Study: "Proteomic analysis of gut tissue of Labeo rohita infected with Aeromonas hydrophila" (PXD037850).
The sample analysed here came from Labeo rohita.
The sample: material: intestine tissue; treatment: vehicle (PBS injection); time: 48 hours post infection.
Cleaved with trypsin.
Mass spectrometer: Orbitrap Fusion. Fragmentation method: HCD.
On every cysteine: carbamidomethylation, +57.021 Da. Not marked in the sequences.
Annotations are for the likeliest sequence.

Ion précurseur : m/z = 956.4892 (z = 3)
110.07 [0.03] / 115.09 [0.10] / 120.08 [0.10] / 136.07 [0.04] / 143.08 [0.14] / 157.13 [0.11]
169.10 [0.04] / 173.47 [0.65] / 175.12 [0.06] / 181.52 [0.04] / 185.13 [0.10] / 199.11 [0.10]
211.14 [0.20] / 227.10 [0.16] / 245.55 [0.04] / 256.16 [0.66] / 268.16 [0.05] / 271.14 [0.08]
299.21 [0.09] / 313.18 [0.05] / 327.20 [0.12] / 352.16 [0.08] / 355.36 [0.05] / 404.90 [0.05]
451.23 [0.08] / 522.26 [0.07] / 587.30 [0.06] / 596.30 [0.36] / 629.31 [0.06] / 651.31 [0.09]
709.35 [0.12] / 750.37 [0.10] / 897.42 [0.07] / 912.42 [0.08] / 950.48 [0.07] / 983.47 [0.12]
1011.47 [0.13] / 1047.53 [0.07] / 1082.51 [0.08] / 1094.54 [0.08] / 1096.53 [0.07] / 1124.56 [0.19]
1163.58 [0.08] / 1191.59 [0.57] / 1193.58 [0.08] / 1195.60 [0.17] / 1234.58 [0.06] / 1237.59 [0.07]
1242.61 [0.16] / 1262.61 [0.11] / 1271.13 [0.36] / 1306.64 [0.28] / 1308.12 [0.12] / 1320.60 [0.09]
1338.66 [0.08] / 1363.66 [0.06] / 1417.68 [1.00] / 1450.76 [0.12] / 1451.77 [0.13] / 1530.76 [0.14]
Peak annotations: 175.12 is y1 +R, 451.23 is y3 +FE, 522.26 is y4 +A, 651.31 is y5 +E, 750.37 is y6 +V, 950.48 is y8 +SL, 1094.54 is y10 +GS, 1191.59 is y11 +P, 596.30 is y11(2+), 1417.68 is y13 +PE, 709.35 is y13(2+), 1530.76 is y14 +I, 1047.53 is y19(2+), 1163.58 is y21(2+) +TM, 1242.61 is y23(2+) +GT, 1271.13 is y24(2+) +G, 1306.64 is y25(2+) +A, 143.08 is b2 +AA, 256.16 is b3 +L, 327.20 is b4 +A, 1450.76 is b15, 587.30 is y11-H2O(2+), 1262.61 is y24-NH3(2+), 115.09 is a2, 299.21 is a4, 157.13 is internal AL-CO, 185.13 is internal AL, 199.11 is internal PE-CO, 211.14 is internal IP, 227.10 is internal PE, 313.18 is internal ALAG, 352.16 is internal VDH, 110.07 is imm H, 120.08 is imm F, 1451.77 is b15 13C
Rank 1: AALAGGTTMIVDHVIPEPGSSLVEAFER
Confidence: 99%
PTMs: none; Molecular formula: C126H203N33O41S; Precursor mass error: -2.7 ppm; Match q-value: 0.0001; Precursor neutral mass: 2866.446 Da; Residues the ladder does not order: G6-T7, T8-M9, I10-V14, P16-E17, G19-S20, S21-L22, F26-E27